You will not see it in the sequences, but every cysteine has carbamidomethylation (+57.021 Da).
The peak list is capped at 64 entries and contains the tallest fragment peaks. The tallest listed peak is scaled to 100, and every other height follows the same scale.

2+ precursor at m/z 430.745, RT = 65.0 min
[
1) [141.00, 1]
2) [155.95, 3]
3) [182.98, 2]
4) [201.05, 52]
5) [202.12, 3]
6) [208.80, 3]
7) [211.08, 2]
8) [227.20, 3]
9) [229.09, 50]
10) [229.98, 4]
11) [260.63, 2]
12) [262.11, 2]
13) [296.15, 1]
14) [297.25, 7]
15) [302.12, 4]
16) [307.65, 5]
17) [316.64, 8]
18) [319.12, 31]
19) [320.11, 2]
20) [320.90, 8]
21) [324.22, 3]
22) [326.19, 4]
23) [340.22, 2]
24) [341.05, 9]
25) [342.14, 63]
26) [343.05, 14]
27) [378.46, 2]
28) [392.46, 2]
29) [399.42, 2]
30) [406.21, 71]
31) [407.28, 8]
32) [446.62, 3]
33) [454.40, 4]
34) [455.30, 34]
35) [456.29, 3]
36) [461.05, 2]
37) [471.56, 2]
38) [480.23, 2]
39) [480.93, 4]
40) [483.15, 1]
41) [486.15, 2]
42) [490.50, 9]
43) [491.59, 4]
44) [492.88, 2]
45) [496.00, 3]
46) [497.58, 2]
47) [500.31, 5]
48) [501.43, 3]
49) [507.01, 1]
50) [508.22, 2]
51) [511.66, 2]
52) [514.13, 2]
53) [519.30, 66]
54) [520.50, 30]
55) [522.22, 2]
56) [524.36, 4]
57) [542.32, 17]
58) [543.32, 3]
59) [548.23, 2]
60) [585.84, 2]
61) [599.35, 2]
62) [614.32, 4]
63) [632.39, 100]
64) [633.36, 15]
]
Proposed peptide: DILLSGSR
Reliability: 0.99
Could also be: none
Modifications: none; Molecular formula: C36H65N11O13; Theoretical neutral mass: 859.4763 Da; Bond coverage: 4 of 7
Assignments:
ion	m/z
y3	319.12
y4	406.21
y5	519.30
y6	632.39
y6++	316.64
b2	229.09
b3	342.14
b4	455.30
b5	542.32
y3-NH3	302.12
y6-H2O	614.32
b3-H2O	324.22
b5-H2O	524.36
a2	201.05
y4 isotope	407.28
b4 isotope	456.29
y5 isotope	520.50
b5 isotope	543.32
y6 isotope	633.36

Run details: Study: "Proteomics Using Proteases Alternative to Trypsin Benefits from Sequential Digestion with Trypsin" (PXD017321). The sample was obtained from Schizosaccharomyces pombe OY26. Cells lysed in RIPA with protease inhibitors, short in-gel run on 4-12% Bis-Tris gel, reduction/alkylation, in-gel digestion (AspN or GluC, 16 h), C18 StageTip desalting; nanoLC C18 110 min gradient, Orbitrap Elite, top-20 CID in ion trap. Sample details: strain: oy26; material: whole cell lysate; extract: in-gel digest with AspN. The protein sample was treated with Asp-N for digestion. Run on LTQ Orbitrap Elite, fragmented with CID. Fragment masses are of low resolution, good to about 0.5 m/z.